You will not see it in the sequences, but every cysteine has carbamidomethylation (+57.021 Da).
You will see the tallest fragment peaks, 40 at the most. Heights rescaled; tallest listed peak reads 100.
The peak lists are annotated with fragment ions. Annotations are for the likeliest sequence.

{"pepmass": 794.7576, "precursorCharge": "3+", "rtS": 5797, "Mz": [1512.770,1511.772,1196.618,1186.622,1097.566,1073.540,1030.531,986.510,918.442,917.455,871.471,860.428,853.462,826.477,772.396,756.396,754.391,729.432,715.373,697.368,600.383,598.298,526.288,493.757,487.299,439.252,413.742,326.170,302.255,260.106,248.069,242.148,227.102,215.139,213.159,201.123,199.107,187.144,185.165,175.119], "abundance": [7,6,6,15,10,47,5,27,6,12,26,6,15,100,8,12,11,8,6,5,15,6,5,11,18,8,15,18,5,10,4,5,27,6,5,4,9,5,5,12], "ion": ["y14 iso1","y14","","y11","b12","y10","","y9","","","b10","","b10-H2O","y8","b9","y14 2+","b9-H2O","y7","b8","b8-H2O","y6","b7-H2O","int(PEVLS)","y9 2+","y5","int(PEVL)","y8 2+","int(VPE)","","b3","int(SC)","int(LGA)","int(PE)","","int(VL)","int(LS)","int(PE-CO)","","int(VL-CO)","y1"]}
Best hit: AGMLGSVVGVPEVLSCPELGALAR, 99%
Theoretical neutral mass: 2381.2447 Da
Precursor mass error: +2.6 ppm
Intensity explained: 90%
Cleavages seen: 13 of 23
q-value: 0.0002

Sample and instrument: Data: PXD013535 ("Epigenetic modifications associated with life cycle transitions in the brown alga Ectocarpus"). Sample species: Ectocarpus siliculosus. Conditions of this sample: strain: Ec32; material: histones from isolated nuclei; extract: acid-extracted histones, SDS-PAGE gel band, protease digest. enzyme=trypsin. Instrument = Q Exactive HF-X; fragmentation = HCD.